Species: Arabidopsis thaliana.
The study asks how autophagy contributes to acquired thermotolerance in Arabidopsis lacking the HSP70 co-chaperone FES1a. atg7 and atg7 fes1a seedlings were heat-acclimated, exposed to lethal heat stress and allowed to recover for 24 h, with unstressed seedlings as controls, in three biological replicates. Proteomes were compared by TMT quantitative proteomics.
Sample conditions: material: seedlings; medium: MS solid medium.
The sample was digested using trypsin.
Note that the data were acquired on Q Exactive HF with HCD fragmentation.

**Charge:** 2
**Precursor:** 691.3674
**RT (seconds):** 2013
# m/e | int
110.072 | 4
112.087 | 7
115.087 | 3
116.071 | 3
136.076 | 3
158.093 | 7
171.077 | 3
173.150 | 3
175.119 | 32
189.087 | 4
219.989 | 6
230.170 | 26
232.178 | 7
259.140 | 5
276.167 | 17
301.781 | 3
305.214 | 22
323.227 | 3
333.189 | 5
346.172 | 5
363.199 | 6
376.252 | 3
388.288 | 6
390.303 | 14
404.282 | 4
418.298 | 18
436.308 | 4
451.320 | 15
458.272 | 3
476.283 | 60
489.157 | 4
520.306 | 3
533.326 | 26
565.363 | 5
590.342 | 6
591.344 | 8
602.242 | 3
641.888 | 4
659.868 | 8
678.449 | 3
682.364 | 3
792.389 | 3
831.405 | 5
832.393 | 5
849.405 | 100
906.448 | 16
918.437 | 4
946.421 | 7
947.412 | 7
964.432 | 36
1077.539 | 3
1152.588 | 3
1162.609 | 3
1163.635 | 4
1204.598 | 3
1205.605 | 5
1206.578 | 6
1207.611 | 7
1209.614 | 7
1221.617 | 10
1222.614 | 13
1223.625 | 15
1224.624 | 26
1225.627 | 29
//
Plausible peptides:
1. (tmtpro)-IN(deam)GGSGDISTR (almost certain, 99%)
Mods: a TMTpro tag on the N-terminus and deamidation on N2; Calculated mass: 1380.7170 Da; Precursor error: +2.4 ppm; Cleavages seen: 7 of 10; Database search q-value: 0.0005; Order taken from the database: G4-D7
Annotated peaks: 849.405 (y(9)) | 476.283 (y(4)) | 964.432 (y(10)) | 175.119 (y(1)) | 533.326 (b(2)) | 305.214 (cleaved tag) | 418.298 (b(1)) | 276.167 (y(2)) | 906.448 (b(7)) | 390.303 (a(1)) | 158.093 (y(1)-17) | 112.087 (R-17 immonium) | 1207.611 (b(10)) | 946.421 (y(10)-18) | 947.412 (y(10)-17) | 590.342 (b(3)) | 363.199 (y(3)) | 259.140 (y(2)-17) | 346.172 (y(3)-17) | 189.087 (internal ST) | 682.364 (precursor-18^2) | 171.077 (internal ST-18) | 458.272 (y(4)-18) | 792.389 (y(8))